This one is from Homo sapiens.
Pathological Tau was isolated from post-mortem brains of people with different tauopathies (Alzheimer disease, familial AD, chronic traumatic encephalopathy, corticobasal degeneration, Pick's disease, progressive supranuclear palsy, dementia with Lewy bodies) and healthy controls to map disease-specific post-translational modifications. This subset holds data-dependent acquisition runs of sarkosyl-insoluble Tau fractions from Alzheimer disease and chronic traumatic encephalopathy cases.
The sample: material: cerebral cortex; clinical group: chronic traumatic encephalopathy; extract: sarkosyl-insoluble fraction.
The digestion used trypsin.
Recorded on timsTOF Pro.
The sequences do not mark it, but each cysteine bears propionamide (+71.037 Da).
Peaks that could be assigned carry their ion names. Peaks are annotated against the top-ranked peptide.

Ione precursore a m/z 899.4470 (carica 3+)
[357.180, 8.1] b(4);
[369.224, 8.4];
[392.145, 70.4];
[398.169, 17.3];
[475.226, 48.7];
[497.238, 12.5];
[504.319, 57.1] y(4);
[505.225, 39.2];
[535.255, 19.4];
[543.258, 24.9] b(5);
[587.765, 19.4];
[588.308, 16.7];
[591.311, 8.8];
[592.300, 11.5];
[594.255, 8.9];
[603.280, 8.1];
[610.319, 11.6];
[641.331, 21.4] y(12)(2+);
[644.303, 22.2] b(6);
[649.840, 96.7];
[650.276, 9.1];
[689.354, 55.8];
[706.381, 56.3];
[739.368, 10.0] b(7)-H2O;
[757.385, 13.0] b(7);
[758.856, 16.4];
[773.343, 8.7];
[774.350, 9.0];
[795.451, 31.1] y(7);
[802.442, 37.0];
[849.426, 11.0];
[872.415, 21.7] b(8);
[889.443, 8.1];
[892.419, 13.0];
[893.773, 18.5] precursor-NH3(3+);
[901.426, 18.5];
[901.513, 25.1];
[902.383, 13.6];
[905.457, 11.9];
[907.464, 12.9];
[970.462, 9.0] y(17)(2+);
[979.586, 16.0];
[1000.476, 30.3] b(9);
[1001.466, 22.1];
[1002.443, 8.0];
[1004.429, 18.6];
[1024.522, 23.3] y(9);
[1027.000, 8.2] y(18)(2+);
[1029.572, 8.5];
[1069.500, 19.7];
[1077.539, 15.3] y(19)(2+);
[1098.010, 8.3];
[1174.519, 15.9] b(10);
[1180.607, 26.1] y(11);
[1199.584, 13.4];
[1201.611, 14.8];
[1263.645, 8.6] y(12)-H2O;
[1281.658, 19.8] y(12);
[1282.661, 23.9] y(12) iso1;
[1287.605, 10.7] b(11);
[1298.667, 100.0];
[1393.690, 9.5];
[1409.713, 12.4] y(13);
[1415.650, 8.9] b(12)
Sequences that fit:
1. TPTGWTLDQCIQTGVDNPGHPFIK | fairly high, 95%
2. PTTGWTLDQCIQTGVDNPGHPFIK | very low, 5%
These differ by one swap of neighbours.
Modifications: only the fixed ones
Monoisotopic mass: 2695.3064 Da
Share of listed intensity explained: 32%
Cleavages seen: 13 of 23
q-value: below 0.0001
Protein match: Creatine kinase U-type, mitochondrial (CKMT1A, P12532)
Residues: 80-103
Species: Homo sapiens
Observed mass: 2695.319 Da
Residues the ladder does not order: T1-G4, G14-V15, D16-N17, P18-H20, P21-K24